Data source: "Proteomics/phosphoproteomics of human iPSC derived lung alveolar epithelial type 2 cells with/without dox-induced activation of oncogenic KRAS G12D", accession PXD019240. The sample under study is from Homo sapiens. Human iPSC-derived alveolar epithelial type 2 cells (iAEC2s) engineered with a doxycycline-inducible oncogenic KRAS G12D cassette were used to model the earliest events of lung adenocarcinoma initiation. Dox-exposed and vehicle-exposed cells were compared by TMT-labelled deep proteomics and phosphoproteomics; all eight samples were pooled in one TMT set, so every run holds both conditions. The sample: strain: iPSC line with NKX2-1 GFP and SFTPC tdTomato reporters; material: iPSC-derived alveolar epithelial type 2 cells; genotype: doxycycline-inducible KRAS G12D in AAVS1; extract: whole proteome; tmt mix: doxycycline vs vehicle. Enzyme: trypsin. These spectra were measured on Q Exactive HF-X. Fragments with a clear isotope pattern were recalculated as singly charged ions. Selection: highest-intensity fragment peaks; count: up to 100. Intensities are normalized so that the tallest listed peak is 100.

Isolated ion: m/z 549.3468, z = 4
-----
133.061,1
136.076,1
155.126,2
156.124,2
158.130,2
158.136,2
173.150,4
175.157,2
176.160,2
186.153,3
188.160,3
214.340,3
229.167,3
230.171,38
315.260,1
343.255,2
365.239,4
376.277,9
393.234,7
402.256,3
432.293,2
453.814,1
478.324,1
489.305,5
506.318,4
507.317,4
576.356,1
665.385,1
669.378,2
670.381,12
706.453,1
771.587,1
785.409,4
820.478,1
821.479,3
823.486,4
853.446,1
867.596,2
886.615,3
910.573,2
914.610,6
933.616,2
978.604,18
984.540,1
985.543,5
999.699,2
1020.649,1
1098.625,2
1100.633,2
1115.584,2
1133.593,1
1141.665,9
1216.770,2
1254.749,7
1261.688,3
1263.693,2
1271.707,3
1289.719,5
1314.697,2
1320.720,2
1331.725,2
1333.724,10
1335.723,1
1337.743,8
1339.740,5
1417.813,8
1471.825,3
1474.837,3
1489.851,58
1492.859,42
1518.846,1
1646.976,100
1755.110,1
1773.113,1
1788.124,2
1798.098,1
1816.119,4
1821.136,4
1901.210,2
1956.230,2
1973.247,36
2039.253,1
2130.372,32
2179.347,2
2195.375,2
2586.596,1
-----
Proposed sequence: [TMT6plex]-IVK[TMT6plex]DLM[Oxidation]SK[TMT6plex]AEK[TMT6plex]
Match probability: 90%
Chemical formula: C87[13C]16H180N18[15N]4O26S
Calculated monoisotopic mass: 2193.3578 Da
Intensity explained: 13%
Cleavages seen: 6 of 10
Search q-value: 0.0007
Protein: Phosphoglycerate kinase 1 (PGK1, P00558)
Taxon: Homo sapiens
Annotated peaks: 230.171 tag ion, 315.260 a1, 343.255 b1, 376.277 y1, 576.356 y3, 771.587 a3, 886.615 a4, 914.610 b4, 933.616 y4, 1020.649 y5, 1216.770 y7-CH4SO, 1755.110 b10-CH4SO, 1788.124 y10-CH4SO